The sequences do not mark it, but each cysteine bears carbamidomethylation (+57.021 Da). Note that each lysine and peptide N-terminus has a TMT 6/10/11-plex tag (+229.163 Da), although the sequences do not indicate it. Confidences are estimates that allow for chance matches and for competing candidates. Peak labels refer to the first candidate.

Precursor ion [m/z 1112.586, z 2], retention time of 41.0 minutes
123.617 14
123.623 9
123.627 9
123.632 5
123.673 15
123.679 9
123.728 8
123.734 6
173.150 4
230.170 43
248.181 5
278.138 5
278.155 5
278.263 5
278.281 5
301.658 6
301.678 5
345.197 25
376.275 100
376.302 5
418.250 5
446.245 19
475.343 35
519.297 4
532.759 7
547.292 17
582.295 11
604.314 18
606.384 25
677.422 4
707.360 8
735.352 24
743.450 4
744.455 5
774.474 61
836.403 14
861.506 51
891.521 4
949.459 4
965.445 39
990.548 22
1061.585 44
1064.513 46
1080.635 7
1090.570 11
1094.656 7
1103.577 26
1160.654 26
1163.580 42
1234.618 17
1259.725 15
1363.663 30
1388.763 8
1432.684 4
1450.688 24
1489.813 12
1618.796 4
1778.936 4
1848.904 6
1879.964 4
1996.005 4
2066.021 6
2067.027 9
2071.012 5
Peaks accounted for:
y1 376.275
y2 475.343
y3 606.384
y4 677.422
y5 774.474
y6 861.506
y7 990.548
y8 1061.585
y9 1160.654
y10 1259.725
y11 1388.763
y12 1489.813
y15 1778.936
y16 1879.964
b1 345.197
b2 446.245
b3 547.292
b4 604.314
b5 735.352
b6 836.403
b7 965.445
b8 1064.513
b9 1163.580
b10 1234.618
b11 1363.663
b12 1450.688
b14 1618.796
b16 1848.904
b12-18 1432.684
a2 418.250
a3 519.297
a5 707.360
parent-18^2 1103.577
whole tag 230.170
Candidates, best first:
  DTTGMTEVVAESPAMVK | very high
PTMs: only the fixed ones
Molecular formula: C89[13C]8H164N20[15N]2O32S2
Intensity explained: 80%
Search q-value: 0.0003
Source protein: Sigma-54-dependent Fis family transcriptional regulator (DQK91_20225, A0A6P1ZF02)
Residues: 158-174
Organism: Oceanidesulfovibrio marinus

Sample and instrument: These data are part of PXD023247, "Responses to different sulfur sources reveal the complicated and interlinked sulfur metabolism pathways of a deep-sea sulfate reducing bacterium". Organism: Oceanidesulfovibrio marinus. Experimental condition: run type: fraction series; strain: CS1; material: cells. Digestion of the proteins employed trypsin. Precursors were fragmented using HCD; instrument: Q Exactive Plus.